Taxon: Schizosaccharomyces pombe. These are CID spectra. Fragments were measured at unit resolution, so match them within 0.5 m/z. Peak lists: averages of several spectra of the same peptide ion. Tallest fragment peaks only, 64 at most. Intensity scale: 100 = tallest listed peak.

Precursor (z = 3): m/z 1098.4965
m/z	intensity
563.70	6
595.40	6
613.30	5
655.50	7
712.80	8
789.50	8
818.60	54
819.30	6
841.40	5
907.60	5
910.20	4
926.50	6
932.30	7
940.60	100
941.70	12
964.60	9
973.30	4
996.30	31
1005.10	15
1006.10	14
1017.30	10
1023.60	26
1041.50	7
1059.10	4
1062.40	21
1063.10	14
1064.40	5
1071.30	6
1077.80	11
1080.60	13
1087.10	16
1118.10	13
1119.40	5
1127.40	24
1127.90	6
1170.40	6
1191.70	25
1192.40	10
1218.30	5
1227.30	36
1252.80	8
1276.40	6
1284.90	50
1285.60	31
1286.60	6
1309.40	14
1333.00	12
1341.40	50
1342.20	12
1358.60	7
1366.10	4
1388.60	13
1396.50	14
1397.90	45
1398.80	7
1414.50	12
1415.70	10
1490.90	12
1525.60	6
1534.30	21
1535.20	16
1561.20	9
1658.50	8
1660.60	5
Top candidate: LLSGEILDAEEDEPM[Oxidation]PNDANPTHVEEQER, confident
Modified residues: oxidation on M15
Molecular formula: C136H213N37O56S
Protein's organism: Schizosaccharomyces pombe
Fragment annotation: [(613.30, "b6"), (712.80, "y12(2+)"), (818.60, "y14(2+) or y21(3+)"), (841.40, "b8"), (940.60, "y16(2+)"), (1005.10, "y17(2+)"), (1041.50, "b10"), (1062.40, "y18(2+)"), (1127.40, "y19(2+)"), (1170.40, "b11"), (1191.70, "y20(2+)"), (1227.30, "y21(2+)"), (1252.80, "b23(2+)"), (1284.90, "y22(2+)"), (1285.60, "b12"), (1286.60, "b12 iso1"), (1309.40, "y11"), (1341.40, "y23(2+)"), (1388.60, "y24-18(2+)"), (1396.50, "b13-18"), (1397.90, "y24(2+)"), (1414.50, "b13"), (1415.70, "b13 iso1"), (1490.90, "y26(2+)"), (1534.30, "y27(2+)"), (1658.50, "b15")]